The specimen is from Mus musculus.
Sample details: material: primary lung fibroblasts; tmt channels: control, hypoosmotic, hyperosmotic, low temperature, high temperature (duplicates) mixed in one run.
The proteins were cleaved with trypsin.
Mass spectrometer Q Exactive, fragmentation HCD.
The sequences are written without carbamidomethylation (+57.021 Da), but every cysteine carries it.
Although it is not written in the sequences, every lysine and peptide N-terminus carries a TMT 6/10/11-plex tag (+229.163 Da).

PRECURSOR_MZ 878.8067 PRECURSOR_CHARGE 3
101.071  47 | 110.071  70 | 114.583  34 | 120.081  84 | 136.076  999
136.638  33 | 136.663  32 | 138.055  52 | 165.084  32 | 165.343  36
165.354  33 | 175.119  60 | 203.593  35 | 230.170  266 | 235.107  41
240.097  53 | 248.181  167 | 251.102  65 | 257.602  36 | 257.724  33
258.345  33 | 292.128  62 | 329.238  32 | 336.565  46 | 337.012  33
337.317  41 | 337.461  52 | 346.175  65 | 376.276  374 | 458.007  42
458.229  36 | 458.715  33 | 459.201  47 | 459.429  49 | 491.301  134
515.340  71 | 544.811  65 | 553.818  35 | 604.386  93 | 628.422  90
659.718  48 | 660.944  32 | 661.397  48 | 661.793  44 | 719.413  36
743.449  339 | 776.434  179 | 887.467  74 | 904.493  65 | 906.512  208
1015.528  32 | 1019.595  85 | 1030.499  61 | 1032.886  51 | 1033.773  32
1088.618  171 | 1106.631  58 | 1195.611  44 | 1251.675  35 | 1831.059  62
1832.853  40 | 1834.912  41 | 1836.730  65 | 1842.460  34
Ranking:
#1 VSVLDYLSYAVYQQGDLDK (confidence 0.99)
Matched intensity: 65%; Cleavages seen: 14 of 18; From protein: Prolyl 4-hydroxylase subunit alpha-1 (P4ha1, Q60715); Protein's organism: Mus musculus
Interpreted peaks: Imm-Q 101.071; Imm-Y 136.076; whole tag 230.170; int YA 235.107; int SY 251.102; int YQ 292.128; b1 329.238; y1 376.276; y2 491.301; b3 515.340; y3 604.386; b4 628.422; y4 719.413; b5 743.449; y5 776.434; y6-NH3 887.467; y6 904.493; b6 906.512; y7-NH3 1015.528; b7 1019.595; b8-H2O 1088.618; b8 1106.631; y8 1195.611; b9-H2O 1251.675